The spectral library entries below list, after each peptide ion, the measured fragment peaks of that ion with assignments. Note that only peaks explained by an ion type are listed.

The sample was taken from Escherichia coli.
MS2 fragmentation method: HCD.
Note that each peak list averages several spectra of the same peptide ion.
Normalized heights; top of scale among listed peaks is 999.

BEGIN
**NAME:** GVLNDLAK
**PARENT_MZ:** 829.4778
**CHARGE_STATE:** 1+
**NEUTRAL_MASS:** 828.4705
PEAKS
72.081/231 "V immonium",84.081/155 "K-NH3 immonium",86.097/999 "L/I immonium",87.056/44 "N immonium",129.102/478 "a2",147.113/304 "y1",157.097/222 "b2",185.127/46 "int(LA)"
200.138/124 "y2-H2O",218.149/352 "y2",228.134/210 "int(LN)",229.118/52 "int(DL)",230.077/78 "int(ND)",270.181/344 "b3",300.155/86 "int(DLA)",331.232/451 "y3"
367.197/40 "b4-NH3",414.197/53 "int(NDLA)",428.250/75 "y4-H2O",446.261/314 "y4",456.243/55 "int(LNDL)",481.238/60 "b5-H2O",482.223/71 "b5-NH3",499.251/396 "b5"
543.278/50 "y5-NH3",560.304/291 "y5",584.334/54 "a6",595.311/58 "b6-NH3",612.334/60 "b6",673.385/148 "y6"
END
Confidence: 95%